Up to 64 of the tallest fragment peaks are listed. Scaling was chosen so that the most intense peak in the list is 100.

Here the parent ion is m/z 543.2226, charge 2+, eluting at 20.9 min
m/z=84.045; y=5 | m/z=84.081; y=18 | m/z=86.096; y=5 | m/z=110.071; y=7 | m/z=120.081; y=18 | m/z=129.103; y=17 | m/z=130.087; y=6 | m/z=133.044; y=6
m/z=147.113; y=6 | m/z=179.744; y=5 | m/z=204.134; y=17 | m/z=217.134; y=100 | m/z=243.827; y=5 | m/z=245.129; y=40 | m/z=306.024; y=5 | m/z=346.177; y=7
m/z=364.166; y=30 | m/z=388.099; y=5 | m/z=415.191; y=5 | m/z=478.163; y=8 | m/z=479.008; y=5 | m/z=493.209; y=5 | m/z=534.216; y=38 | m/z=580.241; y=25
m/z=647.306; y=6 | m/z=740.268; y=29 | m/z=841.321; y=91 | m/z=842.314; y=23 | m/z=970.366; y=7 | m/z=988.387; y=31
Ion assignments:
imm E-H2O 84.045
imm K-NH3 84.081
imm F 120.081
y1-H2O 129.103
y1-NH3 130.087
imm C(cam) 133.044
y1 147.113
y2 204.134
a2 217.134
b2 245.129
b3 346.177
y3 364.166
internal-TC[+57.0215]SE 478.163
y4 493.209
precursor-H2O^2 534.216
y5 580.241
y6 740.268
y7 841.321
y8 988.387
Best hit: PFTC[+57.0215]SEC[+57.0215]GK
Estimated confidence: 99%
Modifications: carbamidomethylation on C4 and carbamidomethylation on C7; Formula: C44H68N12O16S2; Precursor mass error: -1.0 ppm; Bond coverage: 8 of 8; Precursor neutral mass: 1084.431 Da; Residues the ladder does not order: none

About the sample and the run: The sample analysed here came from Homo sapiens. The sample: strain: U2OS; extract: His10-SUMO-2 conjugate purification (denaturing). The protease used was trypsin. Fragment ions were generated by HCD.